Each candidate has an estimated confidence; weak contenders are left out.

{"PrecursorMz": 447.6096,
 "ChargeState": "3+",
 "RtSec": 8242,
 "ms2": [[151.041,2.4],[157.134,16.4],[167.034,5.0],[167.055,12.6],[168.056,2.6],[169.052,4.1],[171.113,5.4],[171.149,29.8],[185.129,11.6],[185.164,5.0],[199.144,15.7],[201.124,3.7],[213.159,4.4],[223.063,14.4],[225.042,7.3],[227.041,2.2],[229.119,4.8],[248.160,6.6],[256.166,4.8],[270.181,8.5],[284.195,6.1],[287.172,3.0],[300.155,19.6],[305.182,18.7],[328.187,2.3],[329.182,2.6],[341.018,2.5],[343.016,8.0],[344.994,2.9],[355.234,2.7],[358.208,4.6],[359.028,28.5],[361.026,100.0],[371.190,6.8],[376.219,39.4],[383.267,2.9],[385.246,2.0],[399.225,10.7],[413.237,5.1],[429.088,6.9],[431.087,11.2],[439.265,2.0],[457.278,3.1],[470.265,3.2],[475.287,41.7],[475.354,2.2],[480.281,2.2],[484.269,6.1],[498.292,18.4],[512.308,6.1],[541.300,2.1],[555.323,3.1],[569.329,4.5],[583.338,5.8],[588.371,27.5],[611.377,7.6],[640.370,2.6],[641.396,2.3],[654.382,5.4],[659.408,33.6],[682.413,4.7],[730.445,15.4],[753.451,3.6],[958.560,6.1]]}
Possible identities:
1) VVALDLAALVAGTK	99%
Mods: none; Chemical formula: C61H109N15O18; Mass error: -0.4 ppm; Protein match: ATP-dependent Clp protease (clpC, O67325); Location: 232-245; Taxon: Aquifex aeolicus; Neutral mass: 1339.807 Da; Residues the ladder does not order: T13-K14
Fragment ions: 157.134 -> internal AL-CO, 171.113 -> internal VA, 171.149 -> a2, 185.129 -> internal AL, 185.164 -> internal LV-CO, 199.144 -> b2, 201.124 -> internal LD-CO, 213.159 -> internal LV, 229.119 -> internal LD, 248.160 -> y2, 256.166 -> internal LAA, 270.181 -> b3, 284.195 -> internal VAL, 287.172 -> y3-H2O, 300.155 -> internal ALD, 305.182 -> y3, 329.182 -> internal VAGT, 355.234 -> internal AALV, 358.208 -> y4-H2O, 371.190 -> internal DLAA, 376.219 -> y4, 383.267 -> b4, 399.225 -> internal VALD, 413.237 -> internal ALDL, 457.278 -> y5-H2O, 475.287 -> y5, 480.281 -> b5-H2O, 498.292 -> b5, 588.371 -> y6, 611.377 -> b6, 641.396 -> y7-H2O, 659.408 -> y7, 682.413 -> b7, 730.445 -> y8, 753.451 -> b8, 958.560 -> y10

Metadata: Sample source (organism): Aquifex aeolicus. Conditions of this sample: strain: VF5; material: cells; medium: SME mineral medium with thiosulfate under H2/CO2; time: late exponential phase; extract: total protein extract (5% SDS), S-Trap digestion. Enzyme used for proteolysis: trypsin. These are HCD spectra acquired on Q Exactive.